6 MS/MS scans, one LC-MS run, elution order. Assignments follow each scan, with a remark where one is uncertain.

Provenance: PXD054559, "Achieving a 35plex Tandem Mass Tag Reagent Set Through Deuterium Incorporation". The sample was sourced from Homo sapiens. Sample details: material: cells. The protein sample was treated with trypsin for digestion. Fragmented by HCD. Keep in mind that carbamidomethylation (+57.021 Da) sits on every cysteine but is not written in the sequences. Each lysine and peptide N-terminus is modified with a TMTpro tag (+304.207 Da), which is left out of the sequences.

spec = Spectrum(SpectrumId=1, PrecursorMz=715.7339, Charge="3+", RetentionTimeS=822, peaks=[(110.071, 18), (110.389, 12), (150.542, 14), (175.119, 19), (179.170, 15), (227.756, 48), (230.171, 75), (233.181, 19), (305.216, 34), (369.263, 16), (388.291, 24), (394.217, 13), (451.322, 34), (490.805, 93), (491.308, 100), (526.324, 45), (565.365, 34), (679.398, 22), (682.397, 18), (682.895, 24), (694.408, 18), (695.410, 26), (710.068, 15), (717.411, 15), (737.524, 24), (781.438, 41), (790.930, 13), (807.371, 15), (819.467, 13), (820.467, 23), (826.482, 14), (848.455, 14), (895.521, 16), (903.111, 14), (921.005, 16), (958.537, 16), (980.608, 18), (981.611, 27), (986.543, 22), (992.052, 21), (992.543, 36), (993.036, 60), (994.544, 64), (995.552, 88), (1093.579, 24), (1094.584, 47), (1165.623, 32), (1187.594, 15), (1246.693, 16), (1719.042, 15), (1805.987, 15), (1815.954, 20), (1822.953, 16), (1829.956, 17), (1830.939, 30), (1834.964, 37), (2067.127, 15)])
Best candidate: KQDAPSQ[+0.9840]SENK - leaning / KQDAPSQSENK at M+1 - doubtful
The extra dalton could be deamidation or an isotope peak.
From protein: Condensin complex subunit 2 (NCAPH, Q15003)
Species: Homo sapiens
Peak annotations (first sequence): cleaved tag (305.216); b1^2+ (369.263); y1 (451.322); b3^2+ (490.805); b3^2+ M+1 (491.308); b4^2+ (526.324); y2 (565.365); b7^2+ (682.895); y3 (694.408); precursor-NH3^3+ (710.068); b8-H2O^2+ (717.411); b1 (737.524); y4 (781.438); b9^2+ (790.930); b3 (980.608); y7 (1094.584); y8 (1165.623)

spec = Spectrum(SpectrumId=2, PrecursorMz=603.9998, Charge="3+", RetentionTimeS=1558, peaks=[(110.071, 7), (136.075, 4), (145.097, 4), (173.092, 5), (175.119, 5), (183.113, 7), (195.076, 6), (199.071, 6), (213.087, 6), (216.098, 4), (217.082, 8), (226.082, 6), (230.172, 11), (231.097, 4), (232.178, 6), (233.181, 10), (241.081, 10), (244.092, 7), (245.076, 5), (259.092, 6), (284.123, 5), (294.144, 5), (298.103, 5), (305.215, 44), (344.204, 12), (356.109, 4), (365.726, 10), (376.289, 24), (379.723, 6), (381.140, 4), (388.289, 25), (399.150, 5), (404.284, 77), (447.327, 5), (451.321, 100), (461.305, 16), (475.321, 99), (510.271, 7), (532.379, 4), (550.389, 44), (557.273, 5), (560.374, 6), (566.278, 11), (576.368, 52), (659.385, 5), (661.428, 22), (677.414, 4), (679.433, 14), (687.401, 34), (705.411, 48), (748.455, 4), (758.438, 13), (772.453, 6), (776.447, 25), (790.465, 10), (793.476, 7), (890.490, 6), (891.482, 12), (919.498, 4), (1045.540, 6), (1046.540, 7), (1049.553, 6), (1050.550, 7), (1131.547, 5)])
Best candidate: VAETAN[-17.0265]EEEVK - doubtful
Peak annotations: internal-TA-CO (145.097); internal-TA (173.092); internal-ET-H2O (213.087); internal-ET (231.097); internal-EE-H2O (241.081); internal-EE (259.092); internal-AN[-17.0265]E (298.103); cleaved tag (305.215); internal-N[-17.0265]EE (356.109); a1 (376.289); internal-ETAN[-17.0265] (399.150); b1 (404.284); a2 (447.327); y1 (451.321); b2 (475.321); y2-H2O (532.379); y2 (550.389); a3 (576.368); y3-H2O (661.428); a4 (677.414); y3 (679.433); b4-H2O (687.401); b4 (705.411); a5 (748.455); b5-H2O (758.438); b5 (776.447); y4-H2O (790.465); y5-H2O (919.498); b8 (1131.547)

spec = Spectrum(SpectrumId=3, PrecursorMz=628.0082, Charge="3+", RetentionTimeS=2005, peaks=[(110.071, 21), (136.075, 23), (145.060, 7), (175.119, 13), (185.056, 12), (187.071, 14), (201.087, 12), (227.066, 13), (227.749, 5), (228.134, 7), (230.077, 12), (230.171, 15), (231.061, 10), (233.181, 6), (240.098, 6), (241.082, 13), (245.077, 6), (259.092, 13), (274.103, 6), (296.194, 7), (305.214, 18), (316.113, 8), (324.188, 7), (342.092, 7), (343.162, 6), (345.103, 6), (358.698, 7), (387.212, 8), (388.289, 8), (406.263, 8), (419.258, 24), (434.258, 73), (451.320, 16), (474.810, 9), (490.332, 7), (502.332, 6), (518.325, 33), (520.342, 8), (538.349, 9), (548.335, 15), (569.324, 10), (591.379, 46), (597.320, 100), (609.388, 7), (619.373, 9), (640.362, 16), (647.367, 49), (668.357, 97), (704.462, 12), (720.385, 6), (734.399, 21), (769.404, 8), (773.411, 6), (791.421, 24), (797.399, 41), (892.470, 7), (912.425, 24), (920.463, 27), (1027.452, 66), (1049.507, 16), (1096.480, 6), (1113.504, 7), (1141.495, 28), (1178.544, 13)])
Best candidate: no reliable match

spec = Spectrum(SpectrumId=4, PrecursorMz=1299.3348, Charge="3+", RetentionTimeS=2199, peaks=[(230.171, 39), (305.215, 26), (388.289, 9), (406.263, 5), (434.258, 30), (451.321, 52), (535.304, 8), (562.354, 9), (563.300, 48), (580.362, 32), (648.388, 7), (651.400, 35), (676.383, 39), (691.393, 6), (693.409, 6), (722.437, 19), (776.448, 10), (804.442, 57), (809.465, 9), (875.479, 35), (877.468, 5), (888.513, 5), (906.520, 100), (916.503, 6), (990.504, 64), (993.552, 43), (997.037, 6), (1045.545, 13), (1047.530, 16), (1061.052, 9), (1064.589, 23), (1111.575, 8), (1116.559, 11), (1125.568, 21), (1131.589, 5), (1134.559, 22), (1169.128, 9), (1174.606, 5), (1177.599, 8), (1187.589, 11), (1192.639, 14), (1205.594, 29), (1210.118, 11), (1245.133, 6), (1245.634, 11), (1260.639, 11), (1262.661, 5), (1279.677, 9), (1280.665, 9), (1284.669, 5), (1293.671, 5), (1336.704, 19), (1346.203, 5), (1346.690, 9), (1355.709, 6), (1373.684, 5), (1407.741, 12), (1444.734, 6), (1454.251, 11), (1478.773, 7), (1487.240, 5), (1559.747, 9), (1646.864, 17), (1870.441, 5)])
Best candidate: EELQAN[+0.9840]GSAPAADKEEPAAAGSGAASPSAAEK - confident
From protein: Myristoylated alanine-rich C-kinase substrate (MARCKS, P29966)
Species: Homo sapiens
Peak annotations: cleaved tag (305.215); a1 (406.263); b1 (434.258); y1 (451.321); a2 (535.304); y2-H2O (562.354); b2 (563.300); y2 (580.362); a3 (648.388); y3 (651.400); b3 (676.383); internal-KEE (691.393); y4 (722.437); a4 (776.448); b4 (804.442); y5 (809.465); b5 (875.479); y6-H2O (888.513); y6 (906.520); internal-PAADKE (916.503); b6 (990.504); y7 (993.552); b7 (1047.530); b15^2+ (1061.052); y8 (1064.589); b8-H2O (1116.559); b16^2+ (1125.568); b8 (1134.559); y19^2+ (1169.128); a9 (1177.599); b9-H2O (1187.589); y10 (1192.639); b9 (1205.594); b19^2+ (1245.133); b19^2+ M+1 (1245.634); y11-NH3 (1262.661); y11 (1279.677); b20^2+ (1280.665); precursor-NH3^3+ (1293.671); y12 (1336.704); y23^2+ (1346.203); b11 (1373.684); y13 (1407.741); b12 (1444.734); y14 (1478.773); b26-NH3^2+ (1487.240); b13 (1559.747); y16 (1646.864)

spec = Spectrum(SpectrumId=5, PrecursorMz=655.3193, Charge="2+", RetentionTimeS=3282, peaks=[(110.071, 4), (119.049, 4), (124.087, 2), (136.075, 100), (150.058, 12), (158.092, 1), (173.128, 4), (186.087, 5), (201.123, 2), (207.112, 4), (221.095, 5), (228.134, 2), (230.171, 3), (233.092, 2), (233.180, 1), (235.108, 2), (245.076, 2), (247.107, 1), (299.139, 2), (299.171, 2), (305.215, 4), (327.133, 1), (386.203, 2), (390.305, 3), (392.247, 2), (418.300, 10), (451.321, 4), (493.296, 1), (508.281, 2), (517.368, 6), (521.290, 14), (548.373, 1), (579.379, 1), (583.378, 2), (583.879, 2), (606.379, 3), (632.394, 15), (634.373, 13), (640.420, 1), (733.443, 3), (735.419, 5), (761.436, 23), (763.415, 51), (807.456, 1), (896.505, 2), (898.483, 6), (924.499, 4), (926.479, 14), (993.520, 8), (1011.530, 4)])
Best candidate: SEIEYYAM - confident
From protein: Large ribosomal subunit protein eL30 (RPL30, P62888)
Species: Homo sapiens
Cleavage: one end was not made by the enzyme
Peak annotations: imm(Y) (136.075); y1 (150.058); internal-YA-CO (207.112); y2 (221.095); internal-YA (235.108); internal-YY-CO (299.139); cleaved tag (305.215); internal-YY (327.133); b1 (392.247); a2 (493.296); b2 (521.290); a3 (606.379); b3 (634.373); a4 (735.419); b4 (763.415); a5 (898.483); b5 (926.479)

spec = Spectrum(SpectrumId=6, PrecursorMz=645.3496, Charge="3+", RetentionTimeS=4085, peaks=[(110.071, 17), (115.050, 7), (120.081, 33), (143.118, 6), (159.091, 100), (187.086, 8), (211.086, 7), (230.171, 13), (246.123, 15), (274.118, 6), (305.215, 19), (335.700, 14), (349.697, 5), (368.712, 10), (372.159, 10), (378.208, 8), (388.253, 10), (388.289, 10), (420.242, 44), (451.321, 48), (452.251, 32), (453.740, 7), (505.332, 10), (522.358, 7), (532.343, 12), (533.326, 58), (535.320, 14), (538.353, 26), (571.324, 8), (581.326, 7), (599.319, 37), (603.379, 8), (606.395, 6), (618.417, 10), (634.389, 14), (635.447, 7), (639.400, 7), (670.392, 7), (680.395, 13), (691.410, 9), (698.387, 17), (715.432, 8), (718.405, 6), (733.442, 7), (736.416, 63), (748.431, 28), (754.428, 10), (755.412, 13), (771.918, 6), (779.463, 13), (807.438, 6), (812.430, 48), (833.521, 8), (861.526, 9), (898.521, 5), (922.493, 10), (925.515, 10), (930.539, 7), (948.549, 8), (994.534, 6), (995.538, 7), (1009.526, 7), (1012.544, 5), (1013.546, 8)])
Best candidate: M[+15.9949]FVGGLSWD[-18.0106]TSK - tentative / M[+15.9949]FVGGLSWDT[-18.0106]SK - doubtful
The site of the modification is ambiguous.
From protein: Heterogeneous nuclear ribonucleoprotein A/B (HNRNPAB, Q99729)
Species: Homo sapiens
Peak annotations (first sequence): internal-GG (115.050); imm(F) (120.081); imm(W) (159.091); internal-SW-CO (246.123); internal-SW (274.118); cleaved tag (305.215); y4^2+ (368.712); y1 (451.321); b1 (452.251); b2-CH4SO (535.320); y2 (538.353); a2 (571.324); b2 (599.319); b3-CH4SO (634.389); y3 (639.400); a3 (670.392); b4-CH4SO (691.410); b3 (698.387); y4-H2O (718.405); y4 (736.416); b5-CH4SO (748.431); b4 (755.412); b5 (812.430); y5 (922.493); b6 (925.515); b7-CH4SO (948.549); b7-H2O (994.534); b7-H2O M+1 (995.538); y6 (1009.526); b7 (1012.544)